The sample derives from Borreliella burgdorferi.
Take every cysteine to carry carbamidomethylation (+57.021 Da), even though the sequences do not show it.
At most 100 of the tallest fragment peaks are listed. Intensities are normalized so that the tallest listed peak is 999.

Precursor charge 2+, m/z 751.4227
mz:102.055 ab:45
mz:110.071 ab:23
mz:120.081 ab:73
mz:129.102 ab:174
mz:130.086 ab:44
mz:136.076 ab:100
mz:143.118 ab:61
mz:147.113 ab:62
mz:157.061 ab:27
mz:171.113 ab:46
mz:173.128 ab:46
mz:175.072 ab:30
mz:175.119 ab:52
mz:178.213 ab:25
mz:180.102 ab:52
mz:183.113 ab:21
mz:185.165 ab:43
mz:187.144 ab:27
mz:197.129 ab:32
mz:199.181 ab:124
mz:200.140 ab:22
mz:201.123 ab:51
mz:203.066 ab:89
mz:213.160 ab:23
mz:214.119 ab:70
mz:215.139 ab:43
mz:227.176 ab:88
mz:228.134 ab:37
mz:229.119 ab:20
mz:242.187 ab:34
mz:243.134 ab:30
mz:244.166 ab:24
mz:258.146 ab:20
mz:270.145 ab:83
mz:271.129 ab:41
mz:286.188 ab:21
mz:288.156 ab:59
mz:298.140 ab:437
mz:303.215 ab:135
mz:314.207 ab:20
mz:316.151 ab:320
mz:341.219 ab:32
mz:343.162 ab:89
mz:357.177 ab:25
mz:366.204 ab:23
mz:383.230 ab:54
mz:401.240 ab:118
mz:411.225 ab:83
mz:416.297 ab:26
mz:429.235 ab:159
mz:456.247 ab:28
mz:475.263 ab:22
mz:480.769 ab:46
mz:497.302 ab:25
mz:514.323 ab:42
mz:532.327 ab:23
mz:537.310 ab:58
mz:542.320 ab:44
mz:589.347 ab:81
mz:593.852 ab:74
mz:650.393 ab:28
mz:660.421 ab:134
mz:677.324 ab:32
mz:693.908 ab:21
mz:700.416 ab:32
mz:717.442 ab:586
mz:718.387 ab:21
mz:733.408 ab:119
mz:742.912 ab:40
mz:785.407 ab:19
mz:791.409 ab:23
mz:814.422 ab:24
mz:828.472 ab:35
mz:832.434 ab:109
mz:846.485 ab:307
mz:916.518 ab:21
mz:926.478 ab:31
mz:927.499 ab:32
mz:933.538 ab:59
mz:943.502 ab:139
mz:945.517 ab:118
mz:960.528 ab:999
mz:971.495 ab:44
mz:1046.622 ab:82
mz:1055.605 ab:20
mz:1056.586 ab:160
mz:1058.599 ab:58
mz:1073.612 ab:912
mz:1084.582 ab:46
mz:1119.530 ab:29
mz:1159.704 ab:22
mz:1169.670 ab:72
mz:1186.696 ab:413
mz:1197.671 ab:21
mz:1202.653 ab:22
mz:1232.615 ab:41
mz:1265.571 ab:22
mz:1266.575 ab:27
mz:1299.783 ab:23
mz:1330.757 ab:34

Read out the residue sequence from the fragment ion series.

Precursor m/z 751.4227 at 2+ works out to 1500.831 Da neutral mass.

y ladder from the C-terminus, baseline water + proton = 19.018:
y1 147.113: +128.095 = K
y2 303.215: +156.102 = R
y3 416.297: +113.082 = L/I
y5 660.421: +244.124 = a gap that may be F + P, or L/I + M (this step gives no order)
y6 717.442: +57.021 = G
y7 846.485: +129.043 = E
y8 960.528: +114.043 = N
y9 1073.612: +113.084 = L/I
y10 1186.696: +113.084 = L/I
y11 1299.783: +113.087 = L/I
Interval from the last y ion to the full peptide (MH+): 202.06 = a gap that may be D + S (this step gives no order)

From the N-terminus, the b series, with one proton (1.007) as its origin:
b2 203.066: +202.059 = a gap that may be A + M, or D + S (this step gives no order)
b3 316.151: +113.085 = L/I
b4 429.235: +113.084 = L/I
b5 542.320: +113.085 = L/I
b7 785.407: +243.087 = a gap that may be D + Q, or E + N, or G + W (this step gives no order)

These singly charged ions give only part of the sequence: <gap 202.059>LLLNEG<gap 244.124>LRK. L is written for L/I.

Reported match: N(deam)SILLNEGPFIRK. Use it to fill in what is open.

202.059 = N(deam)S (calculated 202.059)
244.124 = PF (calculated 244.121)
The whole peptide comes to 1500.830 Da, against 1500.831 measured.

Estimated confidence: 99%
Annotated peaks: E immonium = 102.055; F immonium = 120.081; y1-H2O = 129.102; y1-NH3 = 130.086; y1 = 147.113; internal-SI-CO = 173.128; a2 = 175.072; internal-SI-H2O = 183.113; internal-IL-CO = 199.181; internal-LN-CO = 200.140; internal-SI = 201.123; b2 = 203.066; internal-IL = 227.176; internal-LN = 228.134; y2-NH3 = 286.188; a3 = 288.156; b3-H2O = 298.140; y2 = 303.215; internal-SIL = 314.207; b3 = 316.151; internal-LLN = 341.219; internal-LNE = 357.177; a4 = 401.240; b4-H2O = 411.225; y3 = 416.297; b4 = 429.235; y8^2 = 480.769; a5 = 514.323; y9^2 = 537.310; b5 = 542.320; y10^2 = 593.852; y11^2 = 650.393; y5 = 660.421; y12^2 = 693.908; y6-NH3 = 700.416; y6 = 717.442; p-NH3^2 = 742.912; b7 = 785.407; y7-H2O = 828.472; y7 = 846.485; y8-NH3 = 943.502; y8 = 960.528; y9-H2O = 1055.605; y9-NH3 = 1056.586; y9 = 1073.612; y10-NH3 = 1169.670; y10 = 1186.696; y11 = 1299.783